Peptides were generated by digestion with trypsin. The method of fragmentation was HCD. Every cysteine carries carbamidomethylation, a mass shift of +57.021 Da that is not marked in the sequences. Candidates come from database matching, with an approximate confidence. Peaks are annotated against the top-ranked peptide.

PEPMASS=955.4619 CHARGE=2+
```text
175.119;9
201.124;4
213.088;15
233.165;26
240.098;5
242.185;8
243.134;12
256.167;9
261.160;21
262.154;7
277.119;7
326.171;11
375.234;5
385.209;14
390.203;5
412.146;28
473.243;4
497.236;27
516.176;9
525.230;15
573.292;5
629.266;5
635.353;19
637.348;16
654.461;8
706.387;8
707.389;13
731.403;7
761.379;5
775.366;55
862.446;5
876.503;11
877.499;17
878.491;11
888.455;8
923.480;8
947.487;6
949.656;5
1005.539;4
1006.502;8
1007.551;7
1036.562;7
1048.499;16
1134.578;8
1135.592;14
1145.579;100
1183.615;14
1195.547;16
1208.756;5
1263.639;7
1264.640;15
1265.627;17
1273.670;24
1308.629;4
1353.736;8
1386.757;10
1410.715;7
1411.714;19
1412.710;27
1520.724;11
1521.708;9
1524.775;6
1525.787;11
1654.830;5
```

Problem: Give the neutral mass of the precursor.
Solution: By the relation M = (m/z − 1.00728) × 2, M is 1908.909 Da.

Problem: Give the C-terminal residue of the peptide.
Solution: K, that is, lysine.

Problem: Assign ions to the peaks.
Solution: 775.37 y6; 888.46 y7; 1048.50 y8; 1195.55 y9; 1308.63 y10; 1520.72 y12; 261.16 b2; 390.20 b3; 862.45 b7; 242.19 y2-H2O; 233.17 a2; 326.17 internal PDI; 473.24 internal PDIF; 516.18 internal PCEE; 629.27 internal PCEEI

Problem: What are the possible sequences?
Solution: IFEPDIFCIPCEEIK
Conf.: 0.99
Likely also present: AALELFEQEGLAPYLSR, 2+, precursor 954.00. Ions: 175.12 y1; 256.17 b3; 262.15 y2; 375.23 y3; 385.21 b4; 635.35 y5; 706.39 y6; 1005.54 y9